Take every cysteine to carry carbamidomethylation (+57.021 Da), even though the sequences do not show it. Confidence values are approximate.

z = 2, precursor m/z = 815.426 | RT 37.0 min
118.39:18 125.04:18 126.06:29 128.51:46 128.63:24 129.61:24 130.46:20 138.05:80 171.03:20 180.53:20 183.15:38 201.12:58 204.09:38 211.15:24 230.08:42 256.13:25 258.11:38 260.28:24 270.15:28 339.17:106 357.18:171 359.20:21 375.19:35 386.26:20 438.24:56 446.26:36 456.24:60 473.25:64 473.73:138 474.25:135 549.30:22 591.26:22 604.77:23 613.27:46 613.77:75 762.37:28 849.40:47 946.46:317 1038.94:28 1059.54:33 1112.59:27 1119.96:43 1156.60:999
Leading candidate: VTSSVPLPSGGTSTPSR
Estimated probability: 99%
Other possibilities: -
PTMs: none
Chemical formula: C68H116N20O26
Calculated monoisotopic mass: 1628.8370 Da
Explained intensity: 61%
Bond coverage: 8 of 16
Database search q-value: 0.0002
Protein match: Sorting nexin-17 (Snx17, Q6AYS6)
Position in protein: 323-339
Taxon: Rattus norvegicus
Peak identities:
118.39 18 ?
125.04 18 ?
126.06 29 ?
128.51 46 ?
128.63 24 ?
129.61 24 ?
130.46 20 ?
138.05 80 ?
171.03 20 ?
180.53 20 ?
183.15 38 ?
201.12 58 b2
204.09 38 ?
211.15 24 ?
230.08 42 ?
256.13 25 ?
258.11 38 ?
260.28 24 ?
270.15 28 b3-H2O
339.17 106 ?
357.18 171 b4-H2O
359.20 21 y3
375.19 35 b4
386.26 20 ?
438.24 56 ?
446.26 36 ?
456.24 60 b5-H2O
473.25 64 ?
473.73 138 y10++
474.25 135 ?
549.30 22 ?
591.26 22 ?
604.77 23 ?
613.27 46 ?
613.77 75 ?
762.37 28 y8
849.40 47 y9
946.46 317 y10
1038.94 28 ?
1059.54 33 y11
1112.59 27 ?
1119.96 43 ?
1156.60 999 y12

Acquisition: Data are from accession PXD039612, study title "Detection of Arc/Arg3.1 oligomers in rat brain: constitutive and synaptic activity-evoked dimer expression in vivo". The biological source of the sample is Rattus norvegicus. enzyme=trypsin. Instrument = Orbitrap Exploris 480; fragmentation = HCD.